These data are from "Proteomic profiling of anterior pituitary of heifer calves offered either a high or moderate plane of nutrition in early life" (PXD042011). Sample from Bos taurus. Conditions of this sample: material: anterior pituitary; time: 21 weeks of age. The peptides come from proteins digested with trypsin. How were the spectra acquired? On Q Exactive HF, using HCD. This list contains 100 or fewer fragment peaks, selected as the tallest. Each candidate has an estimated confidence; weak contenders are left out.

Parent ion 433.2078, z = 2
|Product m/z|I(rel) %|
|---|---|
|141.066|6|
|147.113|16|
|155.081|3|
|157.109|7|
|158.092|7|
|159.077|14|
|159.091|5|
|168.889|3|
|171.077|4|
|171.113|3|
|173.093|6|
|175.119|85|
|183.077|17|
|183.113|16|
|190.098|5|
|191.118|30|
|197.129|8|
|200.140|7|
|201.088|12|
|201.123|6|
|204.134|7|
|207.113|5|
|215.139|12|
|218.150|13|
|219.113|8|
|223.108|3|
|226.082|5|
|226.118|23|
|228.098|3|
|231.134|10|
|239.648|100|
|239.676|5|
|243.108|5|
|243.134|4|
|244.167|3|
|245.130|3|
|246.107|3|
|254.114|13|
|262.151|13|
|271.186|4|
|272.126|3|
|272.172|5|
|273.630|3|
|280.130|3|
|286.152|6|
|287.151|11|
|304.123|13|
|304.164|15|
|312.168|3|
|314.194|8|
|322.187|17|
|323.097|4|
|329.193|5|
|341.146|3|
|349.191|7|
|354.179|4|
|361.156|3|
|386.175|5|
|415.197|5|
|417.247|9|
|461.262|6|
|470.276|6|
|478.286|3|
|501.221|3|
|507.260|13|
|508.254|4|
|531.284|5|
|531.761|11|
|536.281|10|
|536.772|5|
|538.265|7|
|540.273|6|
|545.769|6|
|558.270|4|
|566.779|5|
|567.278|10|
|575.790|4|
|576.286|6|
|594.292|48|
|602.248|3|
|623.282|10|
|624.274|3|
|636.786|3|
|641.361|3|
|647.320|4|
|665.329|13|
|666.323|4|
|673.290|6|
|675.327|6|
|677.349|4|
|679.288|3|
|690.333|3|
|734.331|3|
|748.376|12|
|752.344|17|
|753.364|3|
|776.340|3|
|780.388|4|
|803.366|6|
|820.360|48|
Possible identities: {"[Acetyl]-ASASGTMAK": "99%"}
PTMs: acetylation on the N-terminus
Formula: C34H60N10O14S
Calculated mass: 864.4011 Da
Mass error: -0.1 ppm
Matched intensity: 20%
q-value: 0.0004
Taxon: Bos taurus
Order taken from the database: A1-S2, G5-T6
Fragment assignments: 147.113 is y1, 173.093 is a2, 183.077 is b2-18, 200.140 is y2-18, 201.088 is b2, 201.123 is y2-17, 218.150 is y2, 245.130 is y5-18^2, 254.114 is b3-18, 272.126 is b3, 341.146 is b4-18, 349.191 is y3, 507.260 is y5, 576.286 is y6-18, 594.292 is y6, 647.320 is y7-18, 665.329 is y7